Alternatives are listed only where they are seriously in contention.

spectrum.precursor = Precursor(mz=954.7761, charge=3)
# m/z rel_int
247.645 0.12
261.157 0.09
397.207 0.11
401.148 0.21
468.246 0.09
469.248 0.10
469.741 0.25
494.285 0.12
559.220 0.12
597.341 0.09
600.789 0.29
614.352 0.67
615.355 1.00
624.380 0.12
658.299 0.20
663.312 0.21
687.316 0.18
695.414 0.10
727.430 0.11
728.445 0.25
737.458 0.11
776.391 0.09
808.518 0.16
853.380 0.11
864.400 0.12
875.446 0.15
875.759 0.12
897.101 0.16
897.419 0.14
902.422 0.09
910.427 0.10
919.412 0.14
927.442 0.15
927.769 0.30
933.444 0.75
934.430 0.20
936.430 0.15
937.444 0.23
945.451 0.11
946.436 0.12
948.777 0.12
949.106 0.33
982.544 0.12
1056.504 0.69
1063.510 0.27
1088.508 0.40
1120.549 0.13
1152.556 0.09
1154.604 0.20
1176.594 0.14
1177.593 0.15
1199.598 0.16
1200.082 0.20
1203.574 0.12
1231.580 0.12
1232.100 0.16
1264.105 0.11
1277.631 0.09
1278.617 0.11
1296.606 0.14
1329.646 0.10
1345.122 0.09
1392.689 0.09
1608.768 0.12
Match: C[Propionamide]PEGTKPM[Oxidation]LIFAGDDFDVTEDYRR (35%)
Measured neutral mass: 2861.306 Da
Matched peaks:
247.645,y(3)++
401.148,b(3)
469.741,y(7)++
494.285,y(3)
559.220,b(5)
600.789,y(9)++
658.299,y(10)++
687.316,b(6)
853.380,y(14)++
933.444,precursor-CH4SO+++
948.777,precursor-H2O+++
949.106,precursor-NH3+++
1056.504,y(18)-CH4SO++
1088.508,y(18)++
1152.556,y(19)++
1199.598,y(21)-CH4SO++
1231.580,y(21)++

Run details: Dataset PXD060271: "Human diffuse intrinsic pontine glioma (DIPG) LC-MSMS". Biological source: Homo sapiens. The sample: material: cells; extract: anti-Flag immunoprecipitation. Digestion: trypsin. Tandem mass spectra were obtained on Q Exactive HF by means of HCD fragmentation.